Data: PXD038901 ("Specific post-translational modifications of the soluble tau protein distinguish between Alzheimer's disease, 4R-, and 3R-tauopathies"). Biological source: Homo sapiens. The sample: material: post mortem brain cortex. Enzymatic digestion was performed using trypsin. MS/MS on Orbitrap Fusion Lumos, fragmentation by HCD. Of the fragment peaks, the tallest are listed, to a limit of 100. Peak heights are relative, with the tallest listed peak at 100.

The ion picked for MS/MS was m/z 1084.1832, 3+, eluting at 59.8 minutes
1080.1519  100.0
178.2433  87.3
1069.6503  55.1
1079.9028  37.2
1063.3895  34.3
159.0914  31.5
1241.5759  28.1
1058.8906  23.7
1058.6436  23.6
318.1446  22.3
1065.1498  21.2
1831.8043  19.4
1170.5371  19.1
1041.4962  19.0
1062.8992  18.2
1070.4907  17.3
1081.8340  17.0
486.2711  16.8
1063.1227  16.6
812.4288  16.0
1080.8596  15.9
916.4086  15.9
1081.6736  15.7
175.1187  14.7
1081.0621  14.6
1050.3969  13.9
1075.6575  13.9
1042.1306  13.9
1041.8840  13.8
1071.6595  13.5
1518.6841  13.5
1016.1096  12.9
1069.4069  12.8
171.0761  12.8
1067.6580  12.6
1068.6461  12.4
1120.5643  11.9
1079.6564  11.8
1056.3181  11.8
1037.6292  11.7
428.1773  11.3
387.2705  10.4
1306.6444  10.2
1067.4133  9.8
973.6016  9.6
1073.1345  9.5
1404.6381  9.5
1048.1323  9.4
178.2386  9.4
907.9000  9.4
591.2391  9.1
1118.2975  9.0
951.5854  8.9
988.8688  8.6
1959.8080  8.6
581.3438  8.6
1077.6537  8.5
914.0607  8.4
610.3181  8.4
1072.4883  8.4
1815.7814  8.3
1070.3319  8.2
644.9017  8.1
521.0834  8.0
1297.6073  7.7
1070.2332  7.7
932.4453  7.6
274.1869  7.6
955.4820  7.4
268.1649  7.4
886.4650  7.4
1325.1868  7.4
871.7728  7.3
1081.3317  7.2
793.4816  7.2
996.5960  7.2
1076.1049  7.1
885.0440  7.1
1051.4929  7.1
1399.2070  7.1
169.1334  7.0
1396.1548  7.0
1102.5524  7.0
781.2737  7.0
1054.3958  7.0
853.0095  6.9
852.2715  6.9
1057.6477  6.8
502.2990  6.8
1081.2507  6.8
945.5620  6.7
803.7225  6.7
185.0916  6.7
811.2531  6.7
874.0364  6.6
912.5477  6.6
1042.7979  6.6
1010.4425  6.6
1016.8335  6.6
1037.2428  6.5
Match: YPAVINDISFWLPSENYAENDFYDLVR - 0.99
Elemental formula: C152H212N34O46 | Mass error: -0.5 ppm | Share of listed intensity explained: 19% | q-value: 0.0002 | Protein match: Phenylalanine--tRNA ligase, mitochondrial (FARS2, O95363) | Observed mass: 3249.528 Da | Order taken from the database: Y1-I8, S9-F10, P13-E15, N20-D21, F22-Y23
Assignments: immonium W 159.0914; y1 175.1187; y2 274.1869; y3 387.2705; y4 502.2990; y6 812.4288; b8 886.4650; y15-NH3²⁺ 907.9000; y15²⁺ 916.4086; b9-H2O 955.4820; y8 1041.4962; b10-H2O 1102.5524; b10 1120.5643; y9 1170.5371; y10 1241.5759; b11 1306.6444; y11 1404.6381; y12 1518.6841; y15 1831.8043